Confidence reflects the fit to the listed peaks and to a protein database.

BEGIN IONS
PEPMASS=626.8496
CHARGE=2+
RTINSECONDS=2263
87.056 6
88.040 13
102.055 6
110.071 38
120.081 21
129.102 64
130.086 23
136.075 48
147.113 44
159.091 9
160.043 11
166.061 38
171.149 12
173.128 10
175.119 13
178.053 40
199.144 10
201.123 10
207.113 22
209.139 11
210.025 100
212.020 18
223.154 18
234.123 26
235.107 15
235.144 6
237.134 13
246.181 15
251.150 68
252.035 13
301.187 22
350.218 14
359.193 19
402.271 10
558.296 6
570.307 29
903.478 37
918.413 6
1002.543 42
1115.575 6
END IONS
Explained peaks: 147.113 is y1, 246.181 is y2, 402.271 is y4, 903.478 is y9, 1002.543 is y10, 570.307 is y11²⁺, 251.150 is b2, 350.218 is b3, 129.102 is y1-H2O, 130.086 is y1-NH3, 223.154 is a2, 88.040 is immonium D, 102.055 is immonium E, 110.071 is immonium H
Shortlist: {"IHVGDTVEGVVK": 0.99}
Chemical formula: C55H93N15O18 | Error: +1.9 ppm | Bond coverage: 6 of 11 | Precursor neutral mass: 1251.685 Da | Order taken from the database: G4-E8, G9-V10

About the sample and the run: Protease used: trypsin. Instrument for these spectra: Q Exactive HF.